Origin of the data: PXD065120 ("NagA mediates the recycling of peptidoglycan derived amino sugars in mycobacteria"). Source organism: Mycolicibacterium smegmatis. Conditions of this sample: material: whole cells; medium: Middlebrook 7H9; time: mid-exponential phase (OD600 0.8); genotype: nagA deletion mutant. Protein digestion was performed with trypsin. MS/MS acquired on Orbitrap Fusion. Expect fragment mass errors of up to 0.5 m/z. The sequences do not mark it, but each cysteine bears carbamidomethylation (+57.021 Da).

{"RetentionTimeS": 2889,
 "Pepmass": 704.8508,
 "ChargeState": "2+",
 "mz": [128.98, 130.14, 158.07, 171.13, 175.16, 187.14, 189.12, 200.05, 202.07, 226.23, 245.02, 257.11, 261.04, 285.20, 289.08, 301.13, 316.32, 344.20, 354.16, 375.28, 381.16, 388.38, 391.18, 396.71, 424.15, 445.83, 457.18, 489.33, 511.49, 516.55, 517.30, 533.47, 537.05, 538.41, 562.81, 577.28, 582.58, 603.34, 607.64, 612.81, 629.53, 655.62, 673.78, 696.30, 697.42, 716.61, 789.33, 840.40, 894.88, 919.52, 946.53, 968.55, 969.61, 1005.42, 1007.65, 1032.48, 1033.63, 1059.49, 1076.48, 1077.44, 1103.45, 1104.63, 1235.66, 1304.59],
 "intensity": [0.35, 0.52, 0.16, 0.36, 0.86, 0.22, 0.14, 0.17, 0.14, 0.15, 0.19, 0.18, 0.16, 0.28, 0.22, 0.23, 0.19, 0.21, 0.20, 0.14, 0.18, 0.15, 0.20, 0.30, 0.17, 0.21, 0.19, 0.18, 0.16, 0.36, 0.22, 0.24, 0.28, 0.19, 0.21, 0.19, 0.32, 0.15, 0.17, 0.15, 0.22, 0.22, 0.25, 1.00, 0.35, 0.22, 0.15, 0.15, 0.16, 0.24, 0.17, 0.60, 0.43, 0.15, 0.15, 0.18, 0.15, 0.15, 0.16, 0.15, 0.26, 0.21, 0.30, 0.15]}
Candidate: HFRPEFFAAMR
Chance of being right: 0.99
Modified residues: none
Calculated monoisotopic mass: 1407.6870 Da
Bonds covered: 6 of 10
Protein: L-lysine-epsilon aminotransferase (lat, I7FH82)
Observed mass: 1407.687 Da
Order not shown by the fragments: H1-F2, E5-A8
Labelled peaks: 175.16 = y1, 968.55 = y8, 562.81 = y9(2+), 285.20 = b2, 538.41 = b4, 1032.48 = b8, 1103.45 = b9, 158.07 = y1-NH3, 289.08 = y2-NH3, 424.15 = b3-NH3, 257.11 = a2, 696.30 = precursor-H2O(2+), 969.61 = y8 iso1, 1033.63 = b8 iso1, 1104.63 = b9 iso1